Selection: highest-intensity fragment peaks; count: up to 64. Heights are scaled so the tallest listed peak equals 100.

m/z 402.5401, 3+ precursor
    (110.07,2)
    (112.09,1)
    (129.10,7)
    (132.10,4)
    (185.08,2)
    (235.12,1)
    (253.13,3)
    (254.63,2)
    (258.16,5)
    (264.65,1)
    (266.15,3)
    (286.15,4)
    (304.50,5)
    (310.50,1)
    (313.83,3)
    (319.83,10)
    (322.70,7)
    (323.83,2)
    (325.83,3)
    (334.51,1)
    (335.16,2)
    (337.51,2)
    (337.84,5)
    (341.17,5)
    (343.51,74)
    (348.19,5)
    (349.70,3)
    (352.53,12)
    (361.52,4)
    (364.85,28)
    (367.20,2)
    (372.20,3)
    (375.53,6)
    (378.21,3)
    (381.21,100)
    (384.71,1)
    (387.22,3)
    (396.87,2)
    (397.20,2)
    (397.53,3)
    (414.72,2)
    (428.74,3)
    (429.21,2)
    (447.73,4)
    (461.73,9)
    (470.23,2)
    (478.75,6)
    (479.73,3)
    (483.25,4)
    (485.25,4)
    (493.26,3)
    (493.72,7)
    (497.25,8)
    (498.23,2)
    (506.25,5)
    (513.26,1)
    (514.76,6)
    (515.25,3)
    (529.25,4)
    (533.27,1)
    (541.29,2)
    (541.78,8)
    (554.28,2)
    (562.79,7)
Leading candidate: REM[Oxidation]ERREAL
Confidence: 90%
Chemical formula: C47H84N18O17S
Precursor error: +0.2 ppm
Backbone bonds with an ion: 4 of 8
Protein match: Coiled-coil domain-containing protein 6 (CCDC6, Q16204)
Observed mass: 1204.598 Da
Order taken from the database: R1-E2, R5-A8
Peaks accounted for:
112.09  imm R-NH3
132.10  y1
258.16  a2
286.15  b2
322.70  y5^2
378.21  y6-H2O^2
381.21  parent-CH4SO^3
387.22  y6^2
396.87  parent-NH3^3
397.20  parent-NH3^3 13C
429.21  b6-NH3^2
493.72  b7-NH3^2
498.23  b4-CH4SO
529.25  b8-NH3^2

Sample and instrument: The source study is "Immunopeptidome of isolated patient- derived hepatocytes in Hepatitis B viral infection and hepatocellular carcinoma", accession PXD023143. Source species: Homo sapiens. The sample: extract: HLA-I bound peptides (immunoprecipitation). Prep note: protease digestion skipped. The instrument in this experiment was Orbitrap Fusion Lumos; ions were fragmented by HCD.